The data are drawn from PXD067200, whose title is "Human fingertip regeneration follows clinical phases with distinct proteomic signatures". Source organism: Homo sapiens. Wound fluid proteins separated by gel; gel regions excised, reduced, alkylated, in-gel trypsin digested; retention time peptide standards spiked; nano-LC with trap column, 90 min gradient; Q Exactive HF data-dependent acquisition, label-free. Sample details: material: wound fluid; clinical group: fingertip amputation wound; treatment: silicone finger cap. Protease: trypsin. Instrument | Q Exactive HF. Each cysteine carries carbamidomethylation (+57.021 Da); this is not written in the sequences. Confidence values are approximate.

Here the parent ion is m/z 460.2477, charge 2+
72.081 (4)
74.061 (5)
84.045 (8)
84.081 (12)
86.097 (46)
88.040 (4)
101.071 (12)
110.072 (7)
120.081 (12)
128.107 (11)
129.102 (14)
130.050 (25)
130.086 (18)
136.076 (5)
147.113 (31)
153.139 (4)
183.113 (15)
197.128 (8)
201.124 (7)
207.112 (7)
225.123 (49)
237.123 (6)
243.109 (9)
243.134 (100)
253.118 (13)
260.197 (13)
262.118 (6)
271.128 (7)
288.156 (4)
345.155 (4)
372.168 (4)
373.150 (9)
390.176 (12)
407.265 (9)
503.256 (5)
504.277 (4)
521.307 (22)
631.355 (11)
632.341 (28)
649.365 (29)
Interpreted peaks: 147.113 [y1+]; 260.197 [y2+]; 407.265 [y3+]; 521.307 [y4+]; 649.365 [y5+]; 271.128 [b2+]; 129.102 [y1-H2O+]; 130.086 [y1-NH3+]; 504.277 [y4-NH3+]; 632.341 [y5-NH3+]; 253.118 [b2-H2O+]; 130.050 [a1+]; 243.134 [a2+]; 243.109 [internal QN]; 262.118 [internal NF]; 390.176 [internal QNF]; 84.045 [immonium Q-NH3]; 84.081 [immonium K-NH3]; 86.097 [immonium L/I]; 88.040 [immonium D]; 101.071 [immonium Q]; 120.081 [immonium F]
Rank 1: (ac)-DLQNFLK
Estimated probability: 0.80
Close rivals: something unlisted, 0.20
Precursor neutral mass: 918.481 Da